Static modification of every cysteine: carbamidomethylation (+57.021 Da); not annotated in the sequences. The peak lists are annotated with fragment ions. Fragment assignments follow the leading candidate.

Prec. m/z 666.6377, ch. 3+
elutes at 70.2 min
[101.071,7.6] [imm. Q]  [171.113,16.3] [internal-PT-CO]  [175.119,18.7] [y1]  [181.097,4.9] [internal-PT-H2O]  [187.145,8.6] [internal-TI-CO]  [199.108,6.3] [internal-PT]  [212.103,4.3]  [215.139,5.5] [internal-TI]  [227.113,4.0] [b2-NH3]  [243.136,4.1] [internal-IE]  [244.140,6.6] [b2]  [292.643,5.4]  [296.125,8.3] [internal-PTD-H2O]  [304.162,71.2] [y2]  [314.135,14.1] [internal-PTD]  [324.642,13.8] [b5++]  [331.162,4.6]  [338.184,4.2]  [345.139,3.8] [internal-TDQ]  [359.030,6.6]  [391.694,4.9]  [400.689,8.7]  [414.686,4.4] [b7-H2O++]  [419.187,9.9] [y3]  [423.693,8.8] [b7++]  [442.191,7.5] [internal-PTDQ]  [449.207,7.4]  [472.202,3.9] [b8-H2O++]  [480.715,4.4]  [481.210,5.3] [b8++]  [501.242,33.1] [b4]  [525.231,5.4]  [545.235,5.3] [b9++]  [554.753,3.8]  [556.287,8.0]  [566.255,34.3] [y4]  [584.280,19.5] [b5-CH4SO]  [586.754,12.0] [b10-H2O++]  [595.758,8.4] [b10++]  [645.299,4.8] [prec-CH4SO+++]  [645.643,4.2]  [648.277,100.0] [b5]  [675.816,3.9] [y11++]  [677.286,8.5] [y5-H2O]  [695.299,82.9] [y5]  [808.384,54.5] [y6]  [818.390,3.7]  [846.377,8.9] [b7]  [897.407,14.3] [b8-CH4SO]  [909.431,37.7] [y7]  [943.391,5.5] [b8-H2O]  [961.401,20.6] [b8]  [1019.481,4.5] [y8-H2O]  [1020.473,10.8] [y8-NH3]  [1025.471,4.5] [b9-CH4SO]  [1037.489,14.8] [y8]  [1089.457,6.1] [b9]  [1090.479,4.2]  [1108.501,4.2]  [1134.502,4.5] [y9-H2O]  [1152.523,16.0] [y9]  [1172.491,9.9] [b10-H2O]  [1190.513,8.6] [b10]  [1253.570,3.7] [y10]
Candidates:
#1 SRQEM[+15.9949]PTDQTIEFDER | strong
Mods: oxidation on M5; Chemical formula: C81H128N24O33S; Monoisotopic mass: 1996.8796 Da; Mass error: +5.8 ppm; Cleavages seen: 13 of 15; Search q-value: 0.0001

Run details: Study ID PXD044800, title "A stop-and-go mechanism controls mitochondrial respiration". The sample was prepared from Saccharomyces cerevisiae. The sample: material: mitochondria. Enzymatic digestion was performed using trypsin. These spectra were measured on Orbitrap Exploris 480.